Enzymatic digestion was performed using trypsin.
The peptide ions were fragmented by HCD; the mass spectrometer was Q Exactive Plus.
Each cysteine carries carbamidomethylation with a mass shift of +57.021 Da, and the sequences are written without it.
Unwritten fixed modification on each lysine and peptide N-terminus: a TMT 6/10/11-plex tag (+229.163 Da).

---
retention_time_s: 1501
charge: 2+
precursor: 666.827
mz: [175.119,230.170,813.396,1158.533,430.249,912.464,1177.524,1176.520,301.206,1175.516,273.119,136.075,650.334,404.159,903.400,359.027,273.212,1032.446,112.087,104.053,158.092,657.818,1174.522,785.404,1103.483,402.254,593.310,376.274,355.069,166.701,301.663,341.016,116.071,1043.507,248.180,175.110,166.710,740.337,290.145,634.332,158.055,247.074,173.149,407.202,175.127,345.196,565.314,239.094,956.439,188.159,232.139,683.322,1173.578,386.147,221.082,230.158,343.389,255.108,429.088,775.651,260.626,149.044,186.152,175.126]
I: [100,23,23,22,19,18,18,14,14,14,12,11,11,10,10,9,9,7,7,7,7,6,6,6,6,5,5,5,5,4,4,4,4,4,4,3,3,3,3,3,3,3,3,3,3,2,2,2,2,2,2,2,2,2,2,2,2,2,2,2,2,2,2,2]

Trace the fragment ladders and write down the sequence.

The precursor ion (m/z 666.827, charge 2+) has a neutral mass of 1331.639 Da.

y series, read from the C-terminus, beginning at water plus a proton (19.018):
y1 175.119: +156.101 = R
y2 290.145: +115.026 = D
y ion 683.322: +393.177 = an unassigned stretch
y ion 740.337: +57.015 = G
y ion 903.400: +163.063 = Y
y ion 1032.446: +129.046 = E
Beyond the last y ion, up to the whole peptide (MH+): 300.20 = A with the terminal +229.16

We read the b series from the N-terminus, starting from a proton (1.007):
b1 301.206: +300.199 = A with the terminal +229.16
b2 430.249: +129.043 = E
b3 593.310: +163.061 = Y
b4 650.334: +57.024 = G
b5 813.396: +163.062 = Y
b6 912.464: +99.068 = V
b7 1043.507: +131.043 = M
b8 1158.533: +115.026 = D
Subtract the last b ion from the whole peptide (MH+, less water): 156.10 = R

The matched sequence, AEYGYVMDR, has a theoretical mass of 1331.638 Da.

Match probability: 99%
What each peak is:
- y1+, 175.119
- y2+, 290.145
- y5+, 683.322
- y6+, 740.337
- y7+, 903.400
- y8+, 1032.446
- b1+, 301.206
- b2+, 430.249
- b3+, 593.310
- b4+, 650.334
- b5+, 813.396
- b6+, 912.464
- b7+, 1043.507
- b8+, 1158.533
- y1-NH3+, 158.092
- y2-NH3+, 273.119
- y3-NH3+, 404.159
- a1+, 273.212
- a2+, 402.254
- a3+, 565.314
- a5+, 785.404
- precursor-H2O++, 657.818
- int. MD, 247.074
- immonium M, 104.053
- immonium R-NH3, 112.087
- immonium Y, 136.075
- intact tag, 230.170